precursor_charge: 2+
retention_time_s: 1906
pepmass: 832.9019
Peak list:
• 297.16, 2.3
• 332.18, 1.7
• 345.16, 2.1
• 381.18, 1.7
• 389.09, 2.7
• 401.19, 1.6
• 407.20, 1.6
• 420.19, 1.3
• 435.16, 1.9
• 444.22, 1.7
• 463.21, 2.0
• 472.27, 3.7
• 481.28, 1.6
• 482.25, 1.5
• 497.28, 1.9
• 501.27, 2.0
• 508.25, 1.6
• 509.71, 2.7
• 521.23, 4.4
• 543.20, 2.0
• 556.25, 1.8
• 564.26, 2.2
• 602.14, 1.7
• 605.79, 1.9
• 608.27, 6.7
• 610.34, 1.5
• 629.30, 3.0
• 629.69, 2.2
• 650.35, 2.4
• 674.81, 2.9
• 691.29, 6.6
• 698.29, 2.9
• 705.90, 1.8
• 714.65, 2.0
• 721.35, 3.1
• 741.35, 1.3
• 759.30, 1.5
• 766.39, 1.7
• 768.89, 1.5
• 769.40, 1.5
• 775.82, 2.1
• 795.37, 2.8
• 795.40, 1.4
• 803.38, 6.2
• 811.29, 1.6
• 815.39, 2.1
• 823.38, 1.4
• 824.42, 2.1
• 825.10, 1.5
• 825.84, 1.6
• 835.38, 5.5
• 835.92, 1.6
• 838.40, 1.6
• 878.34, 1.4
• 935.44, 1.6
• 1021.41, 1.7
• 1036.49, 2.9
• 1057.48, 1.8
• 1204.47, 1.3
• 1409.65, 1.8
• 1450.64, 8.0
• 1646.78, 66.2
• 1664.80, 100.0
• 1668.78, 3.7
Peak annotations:
407.20	y(3) +MEK
521.23	y(5) +GG
608.27	y(6) +S
721.35	y(7) +L
935.44	y(9) +VD
1036.49	y(10) +T
629.30	b(5)
297.16	b(3)-NH3
482.25	b(4)-H2O
1664.80	prec
Match: QKGWETVDLSGGMEK
Assignment confidence: 0.90
Alternatives: none
PTMs: none
Molecular formula: C71H113N19O25S
Error: +1.0 ppm
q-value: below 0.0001
Protein match: TonB-dependent receptor (CCNA_03227, A0A0H3CB54)
Location: 730-744
Observed mass: 1663.789 Da
Stretches of unproven order: Q1-E5, V7-D8, M13-K15

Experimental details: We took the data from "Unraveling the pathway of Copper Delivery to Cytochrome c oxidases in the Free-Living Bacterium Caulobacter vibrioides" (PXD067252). Sample: Caulobacter vibrioides NA1000. Conditions of this sample: strain: NA1000; material: whole cells. The protein sample was treated with trypsin for digestion. Spectra from timsTOF Pro.